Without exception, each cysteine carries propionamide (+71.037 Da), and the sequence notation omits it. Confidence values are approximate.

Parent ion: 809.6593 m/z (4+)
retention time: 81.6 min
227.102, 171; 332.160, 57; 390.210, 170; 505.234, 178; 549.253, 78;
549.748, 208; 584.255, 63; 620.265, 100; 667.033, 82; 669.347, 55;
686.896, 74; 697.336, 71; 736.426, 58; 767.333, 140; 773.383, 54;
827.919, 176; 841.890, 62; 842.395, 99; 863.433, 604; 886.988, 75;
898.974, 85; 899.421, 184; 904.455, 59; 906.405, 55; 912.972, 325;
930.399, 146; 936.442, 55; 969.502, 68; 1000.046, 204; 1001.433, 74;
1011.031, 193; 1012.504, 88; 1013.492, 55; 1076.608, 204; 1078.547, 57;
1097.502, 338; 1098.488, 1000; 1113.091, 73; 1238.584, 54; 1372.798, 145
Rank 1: MKEIAEAYLGHPVTNAVITVPAYFN(+0.98)DSQR, fairly confident
PTMs: deamidation on N25; Elemental formula: C145H223N37O45S; Theoretical neutral mass: 3234.6019 Da; Mass error: +1.9 ppm; Matched intensity: 61%; Observed mass: 3234.608 Da
Identified fragments: 332.160 int. PAY, 390.210 y3, 505.234 y4, 549.748 y9++, 620.265 y5, 697.336 y12-H2O++, 767.333 y6, 773.383 b7, 827.919 b15++, 863.433 b16++, 904.455 b17-NH3++, 912.972 b17++, 930.399 y7, 936.442 b8, 969.502 b18++, 1001.433 y8, 1011.031 b19-H2O++, 1098.488 y9

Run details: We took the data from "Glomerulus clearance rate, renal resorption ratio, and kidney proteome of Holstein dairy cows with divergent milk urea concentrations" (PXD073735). Sample: Bos taurus. Proteolysis was carried out with trypsin. MS instrument: Q Exactive HF.